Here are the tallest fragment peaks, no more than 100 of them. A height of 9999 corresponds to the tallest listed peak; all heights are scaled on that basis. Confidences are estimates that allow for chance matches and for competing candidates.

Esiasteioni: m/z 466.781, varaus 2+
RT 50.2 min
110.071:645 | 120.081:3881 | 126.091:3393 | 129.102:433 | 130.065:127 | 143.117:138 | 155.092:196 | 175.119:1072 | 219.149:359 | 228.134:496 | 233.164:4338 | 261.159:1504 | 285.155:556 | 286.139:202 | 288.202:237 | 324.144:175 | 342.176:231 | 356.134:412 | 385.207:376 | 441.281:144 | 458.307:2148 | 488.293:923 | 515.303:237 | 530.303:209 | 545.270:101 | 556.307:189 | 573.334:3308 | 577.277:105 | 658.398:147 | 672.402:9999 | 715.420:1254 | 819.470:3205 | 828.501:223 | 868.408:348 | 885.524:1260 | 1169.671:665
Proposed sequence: LFVDK[Acetyl]IR
Conf.: 99%
Theoretical neutral mass: 931.5491 Da | Share of listed intensity explained: 79% | Backbone bonds with an ion: 6 of 6 | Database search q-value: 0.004 | Observed mass: 931.547 Da | Stretches of unproven order: none
Fragment ions: 120.08 imm. F, 126.09 imm. K(ac)-NH3, 143.12 imm. K(ac), 175.12 y1, 233.16 a2, 261.16 b2, 286.14 DK[Acetyl] internal, 288.20 y2, 385.21 VDK[Acetyl] internal, 441.28 y3-NH3, 458.31 y3, 556.31 y4-NH3, 573.33 y4, 672.40 y5, 819.47 y6

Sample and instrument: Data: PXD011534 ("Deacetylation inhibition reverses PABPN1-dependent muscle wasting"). This sample is of Mus musculus origin. The study asks how reduced PABPN1 levels cause muscle wasting by comparing proteome and acetylome of mouse muscles expressing shRNA against PABPN1 with control muscles. Acetylated peptides were enriched with anti-acetyl-lysine beads and analysed alongside total proteomes. Conditions of this sample: genotype: PABPN1 knockdown (shRNA); extract: acetyl-lysine peptide enrichment. Proteins were digested with trypsin. Spectra were acquired on Q Exactive.